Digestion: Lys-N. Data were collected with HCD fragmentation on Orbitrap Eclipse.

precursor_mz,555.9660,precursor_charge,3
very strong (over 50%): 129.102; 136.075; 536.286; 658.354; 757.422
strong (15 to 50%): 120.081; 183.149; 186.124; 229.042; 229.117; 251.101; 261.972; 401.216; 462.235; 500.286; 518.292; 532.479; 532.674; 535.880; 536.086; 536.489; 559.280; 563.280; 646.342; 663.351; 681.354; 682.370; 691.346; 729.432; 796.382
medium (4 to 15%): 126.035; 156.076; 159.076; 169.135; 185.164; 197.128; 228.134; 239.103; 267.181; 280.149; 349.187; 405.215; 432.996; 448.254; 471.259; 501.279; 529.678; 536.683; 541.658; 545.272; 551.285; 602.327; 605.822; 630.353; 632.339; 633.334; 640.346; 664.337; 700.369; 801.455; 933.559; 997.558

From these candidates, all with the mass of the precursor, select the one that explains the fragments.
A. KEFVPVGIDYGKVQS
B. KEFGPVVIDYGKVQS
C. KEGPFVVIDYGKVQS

Select B (KEFGPVVIDYGKVQS).

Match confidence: 0.99
Peak annotations:
ion	m/z
y5	518.292
y6	681.354
y7	796.382
b3	405.215
b4	462.235
b5	559.280
b5^2	280.149
b6	658.354
b7	757.422
y5-H2O	500.286
y6-H2O	663.351
y6-NH3	664.337
b6-H2O	640.346
a7	729.432
int. YGK	349.187
int. FGPV	401.216
int. YGKV	448.254
imm. F	120.081
imm. Y	136.075